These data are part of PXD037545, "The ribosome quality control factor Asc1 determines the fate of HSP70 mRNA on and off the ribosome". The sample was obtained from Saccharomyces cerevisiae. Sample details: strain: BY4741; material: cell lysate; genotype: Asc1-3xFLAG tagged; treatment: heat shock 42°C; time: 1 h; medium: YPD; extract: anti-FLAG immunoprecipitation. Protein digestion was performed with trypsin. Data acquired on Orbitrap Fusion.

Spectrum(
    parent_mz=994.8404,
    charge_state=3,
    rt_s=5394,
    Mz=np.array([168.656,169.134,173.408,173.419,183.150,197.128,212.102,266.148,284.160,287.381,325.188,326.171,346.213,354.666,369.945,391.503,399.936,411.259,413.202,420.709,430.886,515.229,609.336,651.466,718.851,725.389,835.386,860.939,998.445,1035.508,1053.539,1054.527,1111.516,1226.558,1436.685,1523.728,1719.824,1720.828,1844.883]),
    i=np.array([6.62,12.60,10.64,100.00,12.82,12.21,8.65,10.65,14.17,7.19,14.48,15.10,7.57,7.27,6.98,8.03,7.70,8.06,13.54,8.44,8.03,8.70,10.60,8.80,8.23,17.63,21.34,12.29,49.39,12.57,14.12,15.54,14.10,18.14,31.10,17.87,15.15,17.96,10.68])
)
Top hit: LTPNLWAEQPLPVSPLDIYSDEASAQK
Assignment confidence: 0.90
Modified residues: none | Monoisotopic mass: 2981.5022 Da | Error: -1.0 ppm | Matched intensity: 55% | Backbone bonds with an ion: 10 of 26 | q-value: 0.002 | Source protein: Small ribosomal subunit protein uS5 (RPS2, P25443) | Protein's organism: Saccharomyces cerevisiae | Order not fixed by the main ion series: L1-W6, A7-Q9, P10-L11, P12-V13, P15-L16, S20-S24, A25-K27
Labelled peaks: y9 at 998.45 | y13 at 1436.69 | y8 at 835.39 | y11 at 1226.56 | y16 13C at 1720.83 | y14 at 1523.73 | b6 at 725.39 | y16 at 1719.82 | internal PLD at 326.17 | internal PNL at 325.19 | internal PVS at 284.16 | b9 at 1053.54 | y10 at 1111.52 | internal SPLD at 413.20 | b9-H2O at 1035.51 | b2-H2O at 197.13 | internal PVS-H2O at 266.15 | internal WAEQ at 515.23 | y13(2+) at 718.85 | y3 at 346.21